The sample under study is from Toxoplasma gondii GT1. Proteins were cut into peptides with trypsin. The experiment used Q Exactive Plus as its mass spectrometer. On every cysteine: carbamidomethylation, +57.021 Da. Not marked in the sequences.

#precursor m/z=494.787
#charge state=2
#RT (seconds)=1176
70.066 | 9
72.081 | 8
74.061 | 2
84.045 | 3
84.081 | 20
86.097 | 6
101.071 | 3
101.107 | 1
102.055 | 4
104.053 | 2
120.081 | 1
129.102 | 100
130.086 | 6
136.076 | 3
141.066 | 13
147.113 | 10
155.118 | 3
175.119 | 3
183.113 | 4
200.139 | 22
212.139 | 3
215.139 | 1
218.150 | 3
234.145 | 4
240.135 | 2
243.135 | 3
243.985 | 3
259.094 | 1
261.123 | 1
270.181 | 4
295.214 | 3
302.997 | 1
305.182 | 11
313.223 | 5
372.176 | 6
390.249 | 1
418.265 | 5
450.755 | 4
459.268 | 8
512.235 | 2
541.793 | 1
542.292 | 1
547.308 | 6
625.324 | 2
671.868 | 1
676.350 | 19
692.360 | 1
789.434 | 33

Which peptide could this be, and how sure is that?
AKIEEISAK, probability 99%

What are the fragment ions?
84.045,imm E-H2O
84.081,imm K-NH3
86.097,imm L/I
101.107,imm K
102.055,imm E
129.102,y1-H2O
130.086,y1-NH3
147.113,y1
183.113,b2-NH3
200.139,b2
215.139,int(IE-CO)
218.150,y2
243.135,int(IE)
259.094,int(EE)
295.214,b3-H2O
305.182,y3
313.223,b3
372.176,int(IEE)
418.265,y4
450.755,y8-NH3^2+
459.268,y8^2+
547.308,y5
676.350,y6
789.434,y7

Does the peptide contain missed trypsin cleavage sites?
The number of missed sites is 1: after K2.

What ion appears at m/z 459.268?
m/z 459.268 corresponds to y8^2+, i.e. the last 8 residues (KIEEISAK), charge 2+.